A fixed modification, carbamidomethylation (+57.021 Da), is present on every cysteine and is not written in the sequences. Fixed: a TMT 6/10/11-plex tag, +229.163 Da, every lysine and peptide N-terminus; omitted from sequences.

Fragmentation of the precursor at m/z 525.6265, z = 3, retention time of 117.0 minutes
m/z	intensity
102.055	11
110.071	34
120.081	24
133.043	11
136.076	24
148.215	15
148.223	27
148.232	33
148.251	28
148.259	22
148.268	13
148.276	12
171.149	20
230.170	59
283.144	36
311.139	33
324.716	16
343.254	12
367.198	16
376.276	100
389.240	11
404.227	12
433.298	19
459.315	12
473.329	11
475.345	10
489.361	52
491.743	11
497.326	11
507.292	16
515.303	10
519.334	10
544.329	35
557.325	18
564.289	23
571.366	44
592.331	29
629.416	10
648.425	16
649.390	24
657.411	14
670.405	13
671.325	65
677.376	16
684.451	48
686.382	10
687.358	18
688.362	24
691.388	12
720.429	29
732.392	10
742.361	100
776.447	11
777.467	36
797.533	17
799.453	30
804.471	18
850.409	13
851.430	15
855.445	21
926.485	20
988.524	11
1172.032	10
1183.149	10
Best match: YYDAIACLK - 0.99
Elemental formula: C67[13C]8H117N13[15N]2O19S
Monoisotopic mass: 1573.8580 Da
Precursor error: -0.2 ppm
Matched intensity: 34%
Bond coverage: 6 of 8
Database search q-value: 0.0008
From protein: peptidylprolyl isomerase (AIP, A0ABI7YX46)
Residues the ladder does not order: Y1-D3
Annotated peaks: 376.28: y1, 489.36: y2, 649.39: y3, 720.43: y4, 671.33: b3, 742.36: b4, 855.45: b5, 926.49: b6, 133.04: imm C(cam), 136.08: imm Y, 230.17: cleaved tag

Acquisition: organism=Felis catus. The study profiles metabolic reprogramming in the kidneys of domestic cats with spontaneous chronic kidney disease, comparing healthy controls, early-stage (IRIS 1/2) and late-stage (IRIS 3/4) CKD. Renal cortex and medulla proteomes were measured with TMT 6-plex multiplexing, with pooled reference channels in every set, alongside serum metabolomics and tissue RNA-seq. The sample: material: kidney medulla. The protease used was trypsin. MS/MS acquired on Orbitrap Fusion Lumos.